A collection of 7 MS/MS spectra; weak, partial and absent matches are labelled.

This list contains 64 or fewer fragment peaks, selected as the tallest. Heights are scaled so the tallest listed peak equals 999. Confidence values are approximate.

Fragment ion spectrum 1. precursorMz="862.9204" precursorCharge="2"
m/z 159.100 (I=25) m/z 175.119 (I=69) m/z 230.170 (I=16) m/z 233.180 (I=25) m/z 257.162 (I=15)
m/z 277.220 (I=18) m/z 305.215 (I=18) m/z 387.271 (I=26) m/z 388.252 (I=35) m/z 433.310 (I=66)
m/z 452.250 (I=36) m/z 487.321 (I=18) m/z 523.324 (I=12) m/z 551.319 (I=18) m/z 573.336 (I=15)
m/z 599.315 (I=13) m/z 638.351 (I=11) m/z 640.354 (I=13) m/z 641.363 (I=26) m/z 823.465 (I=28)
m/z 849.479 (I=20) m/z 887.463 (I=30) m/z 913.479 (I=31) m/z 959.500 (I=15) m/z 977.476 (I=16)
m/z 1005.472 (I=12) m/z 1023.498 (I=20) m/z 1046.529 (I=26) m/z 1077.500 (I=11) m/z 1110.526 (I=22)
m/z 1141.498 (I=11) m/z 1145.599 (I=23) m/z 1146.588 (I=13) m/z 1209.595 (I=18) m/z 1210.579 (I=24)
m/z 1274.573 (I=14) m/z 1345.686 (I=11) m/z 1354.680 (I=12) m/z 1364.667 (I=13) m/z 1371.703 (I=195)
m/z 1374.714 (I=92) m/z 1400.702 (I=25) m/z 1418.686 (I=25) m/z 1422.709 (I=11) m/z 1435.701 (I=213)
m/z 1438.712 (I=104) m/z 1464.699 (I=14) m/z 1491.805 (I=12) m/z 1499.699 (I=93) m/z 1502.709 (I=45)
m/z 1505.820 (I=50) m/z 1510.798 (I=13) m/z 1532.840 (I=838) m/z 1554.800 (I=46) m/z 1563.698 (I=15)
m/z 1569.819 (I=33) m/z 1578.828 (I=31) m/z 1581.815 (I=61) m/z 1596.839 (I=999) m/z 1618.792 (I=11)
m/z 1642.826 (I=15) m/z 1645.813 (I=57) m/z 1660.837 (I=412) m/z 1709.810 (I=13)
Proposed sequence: [TMTpro]-M[Oxidation]VSGM[Dioxidation]YMGELVR (confidence 0.25); else [TMTpro]-M[Oxidation]VSGMYM[Dioxidation]GELVR (confidence 0.15)
Too few site-determining ions to place the modification firmly.
Observed mass: 1723.826 Da
Fragment ions, assuming the first:
175.119 → y1+
257.162 → y2-NH3+
305.215 → cleaved tag
387.271 → y3+
452.250 → b1+
487.321 → b2-CH4SO+
523.324 → a2+
551.319 → b2+
573.336 → y5+
638.351 → b3+
1274.573 → b9-CH4SO+

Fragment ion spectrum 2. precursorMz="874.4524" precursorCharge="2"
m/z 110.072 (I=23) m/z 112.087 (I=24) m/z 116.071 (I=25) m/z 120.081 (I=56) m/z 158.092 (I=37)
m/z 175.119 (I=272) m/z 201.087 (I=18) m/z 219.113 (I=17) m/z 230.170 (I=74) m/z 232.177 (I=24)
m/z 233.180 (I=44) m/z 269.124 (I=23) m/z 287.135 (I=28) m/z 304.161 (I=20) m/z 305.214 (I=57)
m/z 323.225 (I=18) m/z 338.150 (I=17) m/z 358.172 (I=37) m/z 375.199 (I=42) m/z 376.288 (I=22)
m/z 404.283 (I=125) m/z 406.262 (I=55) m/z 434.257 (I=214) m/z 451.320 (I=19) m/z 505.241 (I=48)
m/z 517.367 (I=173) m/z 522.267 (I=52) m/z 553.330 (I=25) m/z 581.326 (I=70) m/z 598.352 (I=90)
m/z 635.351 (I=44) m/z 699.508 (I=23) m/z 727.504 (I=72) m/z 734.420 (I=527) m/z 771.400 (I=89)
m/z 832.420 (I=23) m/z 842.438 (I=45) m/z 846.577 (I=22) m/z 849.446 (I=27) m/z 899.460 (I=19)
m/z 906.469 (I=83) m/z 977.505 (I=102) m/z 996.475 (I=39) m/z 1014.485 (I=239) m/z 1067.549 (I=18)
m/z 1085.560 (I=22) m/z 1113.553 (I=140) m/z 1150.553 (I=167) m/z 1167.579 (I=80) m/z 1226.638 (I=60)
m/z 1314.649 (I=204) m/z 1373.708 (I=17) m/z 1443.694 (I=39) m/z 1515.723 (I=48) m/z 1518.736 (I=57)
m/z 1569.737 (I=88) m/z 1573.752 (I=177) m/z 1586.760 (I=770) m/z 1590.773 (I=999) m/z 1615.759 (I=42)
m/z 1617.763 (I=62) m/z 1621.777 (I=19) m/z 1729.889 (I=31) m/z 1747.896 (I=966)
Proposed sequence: [TMTpro]-EFW[Trp->Kynurenin]AGDVIFAER (confidence 0.90)
Species: Python bivittatus; Observed mass: 1746.890 Da
Fragment ions:
112.087 → immonium R-NH3
120.081 → immonium F
158.092 → y1-NH3+
175.119 → y1+
201.087 → internal-AE
219.113 → internal-FA
287.135 → y2-NH3+
304.161 → y2+
305.214 → cleaved tag
338.150 → internal-FW[Trp->Kynurenin]
358.172 → y3-NH3+
375.199 → y3+
406.262 → a1+
434.257 → b1+
505.241 → y4-NH3+
522.267 → y4+
553.330 → a2+
581.326 → b2+
635.351 → y5+
734.420 → y6+
771.400 → b3+
832.420 → y7-NH3+
842.438 → b4+
849.446 → y7+
899.460 → b5+
906.469 → y8+
977.505 → y9+
996.475 → b6-H2O+
1014.485 → b6+
1085.560 → a7+
1113.553 → b7+
1150.553 → y10-NH3+
1167.579 → y10+
1226.638 → b8+
1314.649 → y11+
1373.708 → b9+
1747.896 → parent+

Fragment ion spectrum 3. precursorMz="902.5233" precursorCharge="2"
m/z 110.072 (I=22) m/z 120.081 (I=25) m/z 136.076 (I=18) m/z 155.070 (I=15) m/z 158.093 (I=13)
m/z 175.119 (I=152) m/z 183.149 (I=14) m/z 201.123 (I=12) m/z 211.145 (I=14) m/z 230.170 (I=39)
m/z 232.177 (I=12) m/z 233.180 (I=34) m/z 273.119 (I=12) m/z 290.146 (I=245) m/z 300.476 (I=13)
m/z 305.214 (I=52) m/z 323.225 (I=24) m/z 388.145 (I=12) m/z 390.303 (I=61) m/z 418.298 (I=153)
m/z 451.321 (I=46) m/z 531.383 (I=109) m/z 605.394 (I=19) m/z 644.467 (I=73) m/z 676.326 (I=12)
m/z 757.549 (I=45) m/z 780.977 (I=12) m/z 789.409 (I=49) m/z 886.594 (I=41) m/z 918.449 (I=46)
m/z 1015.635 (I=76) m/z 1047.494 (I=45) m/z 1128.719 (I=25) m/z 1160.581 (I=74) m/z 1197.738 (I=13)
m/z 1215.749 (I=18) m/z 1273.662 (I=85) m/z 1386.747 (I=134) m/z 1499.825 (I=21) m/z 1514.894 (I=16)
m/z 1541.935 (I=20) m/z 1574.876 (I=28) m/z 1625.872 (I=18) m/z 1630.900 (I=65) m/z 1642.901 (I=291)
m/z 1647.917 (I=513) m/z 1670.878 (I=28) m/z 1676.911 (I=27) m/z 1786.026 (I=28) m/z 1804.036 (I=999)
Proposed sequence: [TMTpro]-LLLLEELSLADN[Deamidated]R (confidence 0.99)
Species: Python bivittatus; Observed mass: 1803.032 Da
Fragment ions:
158.093 → y1-NH3+
175.119 → y1+
273.119 → y2-NH3+
290.146 → y2+
305.214 → cleaved tag
388.145 → y3-NH3+
390.303 → a1+
418.298 → b1+
531.383 → b2+
644.467 → b3+
676.326 → y6+
757.549 → b4+
789.409 → y7+
886.594 → b5+
918.449 → y8+
1015.635 → b6+
1047.494 → y9+
1128.719 → b7+
1160.581 → y10+
1197.738 → b8-H2O+
1215.749 → b8+
1273.662 → y11+
1386.747 → y12+
1514.894 → b11+
1804.036 → parent+

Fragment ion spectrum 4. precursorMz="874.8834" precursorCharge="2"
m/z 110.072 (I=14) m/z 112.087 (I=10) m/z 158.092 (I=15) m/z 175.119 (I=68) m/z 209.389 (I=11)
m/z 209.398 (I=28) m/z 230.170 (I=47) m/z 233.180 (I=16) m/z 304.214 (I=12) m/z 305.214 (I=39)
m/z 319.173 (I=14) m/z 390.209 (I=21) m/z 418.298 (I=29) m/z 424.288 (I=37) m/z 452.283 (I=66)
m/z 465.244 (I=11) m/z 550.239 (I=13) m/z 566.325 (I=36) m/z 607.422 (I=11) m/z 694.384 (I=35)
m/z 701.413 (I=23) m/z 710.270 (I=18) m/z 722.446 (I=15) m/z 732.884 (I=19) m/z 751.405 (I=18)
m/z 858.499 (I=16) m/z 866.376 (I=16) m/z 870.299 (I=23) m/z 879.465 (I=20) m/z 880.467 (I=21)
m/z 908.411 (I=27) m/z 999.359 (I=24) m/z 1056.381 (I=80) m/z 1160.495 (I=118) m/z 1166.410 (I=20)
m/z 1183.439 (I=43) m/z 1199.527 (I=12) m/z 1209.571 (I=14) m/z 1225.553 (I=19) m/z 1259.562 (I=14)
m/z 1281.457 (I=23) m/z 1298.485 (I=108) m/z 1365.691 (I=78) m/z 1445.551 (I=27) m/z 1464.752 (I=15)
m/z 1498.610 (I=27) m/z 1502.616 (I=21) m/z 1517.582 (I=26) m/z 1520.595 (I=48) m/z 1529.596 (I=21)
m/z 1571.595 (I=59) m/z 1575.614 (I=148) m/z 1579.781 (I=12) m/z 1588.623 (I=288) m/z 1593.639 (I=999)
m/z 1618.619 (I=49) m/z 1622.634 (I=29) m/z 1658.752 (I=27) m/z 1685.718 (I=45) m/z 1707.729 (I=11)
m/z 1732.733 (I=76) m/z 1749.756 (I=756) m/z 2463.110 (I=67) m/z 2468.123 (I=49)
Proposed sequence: [TMTpro]-FNQGQC[Carbamidomethyl]C[Carbamidomethyl]C[Carbamidomethyl]AGSR (confidence 0.90)
Species: Python bivittatus; Observed mass: 1747.752 Da; Termini: one end was not made by the enzyme
Fragment ions:
112.087 → immonium R-NH3
158.092 → y1-NH3+
175.119 → y1+
305.214 → cleaved tag
319.173 → y3+
390.209 → y4+
424.288 → a1+
452.283 → b1+
550.239 → y5+
566.325 → b2+
694.384 → b3+
710.270 → y6+
751.405 → b4+
866.376 → parent-NH3++
870.299 → y7+
879.465 → b5+
880.467 → b5+ isotope
1166.410 → y10-NH3+
1183.439 → y10+
1199.527 → b7+

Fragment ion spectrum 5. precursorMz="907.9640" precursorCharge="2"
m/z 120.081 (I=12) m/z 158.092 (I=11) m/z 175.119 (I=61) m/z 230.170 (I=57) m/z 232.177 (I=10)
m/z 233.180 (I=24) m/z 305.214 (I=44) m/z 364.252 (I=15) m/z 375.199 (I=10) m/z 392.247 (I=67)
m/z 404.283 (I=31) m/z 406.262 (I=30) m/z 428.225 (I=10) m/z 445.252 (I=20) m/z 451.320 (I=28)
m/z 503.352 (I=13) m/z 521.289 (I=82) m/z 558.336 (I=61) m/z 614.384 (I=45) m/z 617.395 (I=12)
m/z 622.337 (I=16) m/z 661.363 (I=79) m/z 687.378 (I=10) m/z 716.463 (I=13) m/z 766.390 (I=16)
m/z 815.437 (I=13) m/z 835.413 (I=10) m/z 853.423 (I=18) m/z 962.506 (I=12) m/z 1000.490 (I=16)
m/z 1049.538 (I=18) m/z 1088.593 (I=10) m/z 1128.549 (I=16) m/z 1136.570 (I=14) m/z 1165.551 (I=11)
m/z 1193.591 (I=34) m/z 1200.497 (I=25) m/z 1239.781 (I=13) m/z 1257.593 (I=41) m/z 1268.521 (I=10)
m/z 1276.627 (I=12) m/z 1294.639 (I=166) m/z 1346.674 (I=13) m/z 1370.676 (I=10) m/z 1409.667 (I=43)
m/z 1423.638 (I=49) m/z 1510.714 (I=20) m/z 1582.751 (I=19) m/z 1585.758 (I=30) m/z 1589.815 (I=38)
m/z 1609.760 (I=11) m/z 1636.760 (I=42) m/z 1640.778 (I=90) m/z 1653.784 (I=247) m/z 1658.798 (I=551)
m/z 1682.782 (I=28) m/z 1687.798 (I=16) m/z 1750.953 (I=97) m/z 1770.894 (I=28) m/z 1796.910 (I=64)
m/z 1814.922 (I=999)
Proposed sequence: [TMTpro]-TDTGSSFQELGGGVR (confidence 0.99)
Species: Python bivittatus; Observed mass: 1813.913 Da; Termini: one end was not made by the enzyme
Fragment ions:
120.081 → immonium F
158.092 → y1-NH3+
175.119 → y1+
305.214 → cleaved tag
406.262 → b1+
428.225 → y5-NH3+
445.252 → y5+
521.289 → b2+
558.336 → y6+
622.337 → b3+
687.378 → y7+
766.390 → b5+
815.437 → y8+
835.413 → b6-H2O+
853.423 → b6+
962.506 → y9+
1000.490 → b7+
1049.538 → y10+
1128.549 → b8+
1136.570 → y11+
1193.591 → y12+
1257.593 → b9+
1276.627 → y13-H2O+
1294.639 → y13+
1370.676 → b10+
1409.667 → y14+
1814.922 → parent+

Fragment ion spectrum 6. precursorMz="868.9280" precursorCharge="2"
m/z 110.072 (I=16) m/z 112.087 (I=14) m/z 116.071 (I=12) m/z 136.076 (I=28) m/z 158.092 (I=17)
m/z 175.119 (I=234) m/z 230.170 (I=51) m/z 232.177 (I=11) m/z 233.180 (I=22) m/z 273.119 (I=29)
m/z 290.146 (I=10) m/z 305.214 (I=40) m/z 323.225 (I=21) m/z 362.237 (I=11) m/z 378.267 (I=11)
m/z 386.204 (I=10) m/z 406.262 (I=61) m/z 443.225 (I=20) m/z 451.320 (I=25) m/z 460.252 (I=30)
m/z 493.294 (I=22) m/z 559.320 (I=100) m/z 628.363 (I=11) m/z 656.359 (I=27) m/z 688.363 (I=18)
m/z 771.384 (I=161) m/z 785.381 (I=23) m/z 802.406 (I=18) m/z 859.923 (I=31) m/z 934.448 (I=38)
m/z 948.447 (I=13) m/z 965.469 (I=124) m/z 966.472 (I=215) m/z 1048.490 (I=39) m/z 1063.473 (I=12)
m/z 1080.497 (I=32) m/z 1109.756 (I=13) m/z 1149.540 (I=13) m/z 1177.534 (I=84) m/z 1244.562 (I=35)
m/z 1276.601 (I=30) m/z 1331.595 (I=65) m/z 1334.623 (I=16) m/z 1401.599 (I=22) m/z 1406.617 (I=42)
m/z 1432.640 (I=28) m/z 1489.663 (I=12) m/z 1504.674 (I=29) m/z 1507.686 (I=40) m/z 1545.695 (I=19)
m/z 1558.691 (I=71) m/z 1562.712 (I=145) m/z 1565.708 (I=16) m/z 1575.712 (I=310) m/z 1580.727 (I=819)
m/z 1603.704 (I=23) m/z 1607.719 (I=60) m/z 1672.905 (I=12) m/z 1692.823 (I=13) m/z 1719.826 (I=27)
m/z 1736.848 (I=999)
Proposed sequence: [TMTpro]-TSYDYNEVGLDR with an M+1 precursor (confidence 0.99)
Species: Python bivittatus; Observed mass: 1735.841 Da (M+1 peak)
Fragment ions:
112.087 → immonium R-NH3
136.076 → immonium Y
158.092 → y1-NH3+
175.119 → y1+
273.119 → y2-NH3+
290.146 → y2+
305.214 → cleaved tag
378.267 → a1+
386.204 → y3-NH3+
406.262 → b1+
443.225 → y4-NH3+
460.252 → y4+
493.294 → b2+
559.320 → y5+
628.363 → a3+
656.359 → b3+
688.363 → y6+
771.384 → b4+
785.381 → y7-NH3+
802.406 → y7+
934.448 → b5+
948.447 → y8-NH3+
965.469 → y8+
966.472 → y8+ isotope
1048.490 → b6+
1063.473 → y9-NH3+
1080.497 → y9+
1149.540 → a7+
1177.534 → b7+
1276.601 → b8+

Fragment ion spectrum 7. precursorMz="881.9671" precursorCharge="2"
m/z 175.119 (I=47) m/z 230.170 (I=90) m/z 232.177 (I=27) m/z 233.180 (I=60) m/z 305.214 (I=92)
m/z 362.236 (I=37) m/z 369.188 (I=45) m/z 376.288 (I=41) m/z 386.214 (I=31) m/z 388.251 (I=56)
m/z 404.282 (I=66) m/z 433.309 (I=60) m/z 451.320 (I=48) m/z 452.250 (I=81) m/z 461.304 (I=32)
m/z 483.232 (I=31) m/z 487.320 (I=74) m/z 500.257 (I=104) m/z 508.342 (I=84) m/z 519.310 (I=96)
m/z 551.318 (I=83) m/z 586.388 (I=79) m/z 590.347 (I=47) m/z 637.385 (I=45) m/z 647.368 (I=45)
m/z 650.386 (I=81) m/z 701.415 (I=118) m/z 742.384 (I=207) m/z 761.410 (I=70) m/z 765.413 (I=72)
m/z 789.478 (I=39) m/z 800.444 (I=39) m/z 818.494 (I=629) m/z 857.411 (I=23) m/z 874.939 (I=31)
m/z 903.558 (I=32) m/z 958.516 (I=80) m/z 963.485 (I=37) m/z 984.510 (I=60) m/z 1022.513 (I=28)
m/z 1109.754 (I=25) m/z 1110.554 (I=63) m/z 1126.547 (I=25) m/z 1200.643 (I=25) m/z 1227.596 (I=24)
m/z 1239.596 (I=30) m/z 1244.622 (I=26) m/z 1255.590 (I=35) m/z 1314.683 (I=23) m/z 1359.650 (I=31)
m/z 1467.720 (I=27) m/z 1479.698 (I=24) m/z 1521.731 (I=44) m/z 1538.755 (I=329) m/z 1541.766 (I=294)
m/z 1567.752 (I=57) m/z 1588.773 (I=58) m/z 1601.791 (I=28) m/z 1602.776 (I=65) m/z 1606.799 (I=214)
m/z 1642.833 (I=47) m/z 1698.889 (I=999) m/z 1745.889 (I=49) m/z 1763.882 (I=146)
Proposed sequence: [TMTpro]-VDQNW[Oxidation]YEGK[TMTpro] (confidence 0.40)
Observed mass: 1761.920 Da
Fragment ions:
305.214 → cleaved tag
376.288 → a1+
404.282 → b1+
433.309 → y1-H2O+
451.320 → y1+
508.342 → y2+
519.310 → b2+
637.385 → y3+
647.368 → b3+
761.410 → b4+
800.444 → y4+
963.485 → b5+
984.510 → y5-H2O+
1126.547 → b6+
1227.596 → y7-NH3+
1244.622 → y7+
1255.590 → b7+
1359.650 → y8+

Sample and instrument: The sample was sourced from Python bivittatus. Protein digestion was performed with trypsin. Instrument: Q Exactive HF-X. Processing: isotope clusters collapsed and converted to charge 1; other peaks left as measured.